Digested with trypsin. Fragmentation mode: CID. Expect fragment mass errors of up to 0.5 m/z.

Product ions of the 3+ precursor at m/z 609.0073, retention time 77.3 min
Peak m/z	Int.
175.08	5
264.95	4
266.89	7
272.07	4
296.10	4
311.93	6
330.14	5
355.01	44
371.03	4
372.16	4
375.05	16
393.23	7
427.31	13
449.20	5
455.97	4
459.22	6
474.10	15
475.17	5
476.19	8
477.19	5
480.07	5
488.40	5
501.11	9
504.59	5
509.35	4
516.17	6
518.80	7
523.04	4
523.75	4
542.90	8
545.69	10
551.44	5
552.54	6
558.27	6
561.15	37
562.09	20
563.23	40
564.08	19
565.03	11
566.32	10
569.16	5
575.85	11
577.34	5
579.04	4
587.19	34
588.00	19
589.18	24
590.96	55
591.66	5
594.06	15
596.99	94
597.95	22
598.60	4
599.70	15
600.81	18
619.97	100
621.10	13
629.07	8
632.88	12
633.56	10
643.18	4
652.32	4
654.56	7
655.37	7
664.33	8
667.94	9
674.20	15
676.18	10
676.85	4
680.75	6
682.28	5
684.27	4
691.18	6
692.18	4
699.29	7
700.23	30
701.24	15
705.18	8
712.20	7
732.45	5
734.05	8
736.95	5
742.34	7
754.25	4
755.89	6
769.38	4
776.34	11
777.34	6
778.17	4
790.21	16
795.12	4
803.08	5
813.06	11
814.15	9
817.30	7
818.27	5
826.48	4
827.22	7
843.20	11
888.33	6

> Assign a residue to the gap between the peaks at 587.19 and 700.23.
Spacing 113.04 -> leucine or isoleucine (L/I), residue mass 113.08.

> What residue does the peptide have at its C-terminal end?
Arginine, i.e. R.

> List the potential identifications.
ATTEALLPLLQLSDSPR, probability 99%

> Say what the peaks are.
y11++ = 619.97; y10++ = 563.23; y5 = 561.15; b6 = 587.19; b7 = 700.23; a4 = 375.05; y6 = 674.20; b7 13C = 701.24; y4 or b5 = 474.10; b12++ = 632.88; y14++ = 776.34; y12++ or b13++ = 676.18; y1 = 175.08; b7-H2O = 682.28; b6-H2O = 569.16; y2 = 272.07

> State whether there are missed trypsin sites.
No missed sites.